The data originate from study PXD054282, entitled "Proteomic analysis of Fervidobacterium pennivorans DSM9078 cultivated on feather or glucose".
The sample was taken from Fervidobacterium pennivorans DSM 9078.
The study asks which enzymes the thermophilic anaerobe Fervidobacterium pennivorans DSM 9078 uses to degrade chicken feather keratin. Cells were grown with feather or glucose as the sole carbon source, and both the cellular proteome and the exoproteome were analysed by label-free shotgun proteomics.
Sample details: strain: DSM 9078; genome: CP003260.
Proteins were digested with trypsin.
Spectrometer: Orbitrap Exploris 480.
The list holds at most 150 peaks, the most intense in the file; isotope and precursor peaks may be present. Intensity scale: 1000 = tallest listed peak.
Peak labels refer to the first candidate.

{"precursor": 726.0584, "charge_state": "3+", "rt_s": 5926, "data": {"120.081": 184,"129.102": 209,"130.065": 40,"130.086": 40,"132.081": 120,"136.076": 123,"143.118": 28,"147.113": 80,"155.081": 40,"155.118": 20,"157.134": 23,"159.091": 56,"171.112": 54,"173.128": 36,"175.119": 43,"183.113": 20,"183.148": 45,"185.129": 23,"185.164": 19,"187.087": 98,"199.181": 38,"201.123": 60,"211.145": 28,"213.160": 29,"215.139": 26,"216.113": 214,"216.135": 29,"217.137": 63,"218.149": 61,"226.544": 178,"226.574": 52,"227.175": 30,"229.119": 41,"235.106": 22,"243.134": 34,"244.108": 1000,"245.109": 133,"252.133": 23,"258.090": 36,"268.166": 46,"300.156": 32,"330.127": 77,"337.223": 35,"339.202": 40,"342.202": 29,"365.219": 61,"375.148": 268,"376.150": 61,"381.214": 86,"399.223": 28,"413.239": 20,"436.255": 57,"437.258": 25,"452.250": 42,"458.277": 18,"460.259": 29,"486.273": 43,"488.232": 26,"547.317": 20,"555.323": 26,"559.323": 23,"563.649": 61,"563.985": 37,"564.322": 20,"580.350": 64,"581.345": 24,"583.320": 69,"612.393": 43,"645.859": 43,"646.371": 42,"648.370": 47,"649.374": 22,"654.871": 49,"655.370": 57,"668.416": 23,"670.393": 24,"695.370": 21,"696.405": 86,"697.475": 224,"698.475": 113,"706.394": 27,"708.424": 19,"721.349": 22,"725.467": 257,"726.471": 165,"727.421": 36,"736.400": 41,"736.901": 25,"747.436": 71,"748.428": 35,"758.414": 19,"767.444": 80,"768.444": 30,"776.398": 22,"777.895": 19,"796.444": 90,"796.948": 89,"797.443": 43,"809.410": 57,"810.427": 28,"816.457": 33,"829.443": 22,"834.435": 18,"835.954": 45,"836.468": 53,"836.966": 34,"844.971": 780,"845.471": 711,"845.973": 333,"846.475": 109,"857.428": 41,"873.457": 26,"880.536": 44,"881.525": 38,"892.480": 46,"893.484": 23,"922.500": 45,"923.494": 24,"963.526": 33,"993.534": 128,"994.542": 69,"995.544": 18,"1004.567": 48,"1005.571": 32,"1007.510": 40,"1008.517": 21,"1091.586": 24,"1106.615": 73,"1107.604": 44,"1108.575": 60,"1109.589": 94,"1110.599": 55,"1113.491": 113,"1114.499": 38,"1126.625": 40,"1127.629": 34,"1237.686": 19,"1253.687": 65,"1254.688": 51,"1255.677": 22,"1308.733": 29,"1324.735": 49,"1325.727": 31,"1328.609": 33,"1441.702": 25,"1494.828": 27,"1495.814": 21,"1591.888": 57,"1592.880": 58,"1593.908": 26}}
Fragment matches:
- 120.08: imm F
- 129.10: y1-H2O
- 130.09: y1-NH3
- 136.08: imm Y
- 143.12: internal GL-CO
- 147.11: y1
- 155.08: internal PG
- 157.13: internal LA-CO
- 159.09: imm W
- 171.11: internal GL
- 183.15: internal LP-CO
- 185.13: internal LA
- 201.12: y2-NH3
- 211.15: internal LP
- 216.11: a2
- 218.15: y2
- 235.11: internal AY
- 244.11: b2
- 245.11: b2 isotope
- 252.13: internal PPG
- 268.17: internal PGL
- 339.20: internal PGLA
- 365.22: internal LPPG
- 375.15: b3
- 376.15: b3 isotope
- 381.21: y3
- 436.26: internal PPGLA
- 437.26: internal PPGLA isotope
- 452.25: y4
- 486.27: internal PGLAF
- 488.23: b4
- 580.35: y5
- 583.32: internal PPGLAF
- 695.37: y6
- 721.35: b7-H2O
- 796.44: y15++
- 796.95: y15++ isotope
- 797.44: y15++ 2nd isotope
- 809.41: y7
- 834.44: b8-H2O
- 844.97: y16++
- 845.47: y16++ isotope
- 845.97: y16++ 2nd isotope
- 846.48: y16++ 3rd isotope
- 922.50: y8
- 993.53: y9
- 994.54: y9 isotope
- 995.54: y9 2nd isotope
- 1106.62: y10
- 1253.69: y11
- 1254.69: y11 isotope
- 1324.74: y12
- 1325.73: y12 isotope
- 1494.83: y14
- 1591.89: y15
- 1592.88: y15 isotope
First choice: GWMLPPGLAFIAINDKAYAK
Estimated probability: 99%
Theoretical neutral mass: 2175.1551 Da
Bond coverage: 17 of 19
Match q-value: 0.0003
Organism: Fervidobacterium pennivorans
Residues whose order the peaks leave open: G1-W2, G7-L8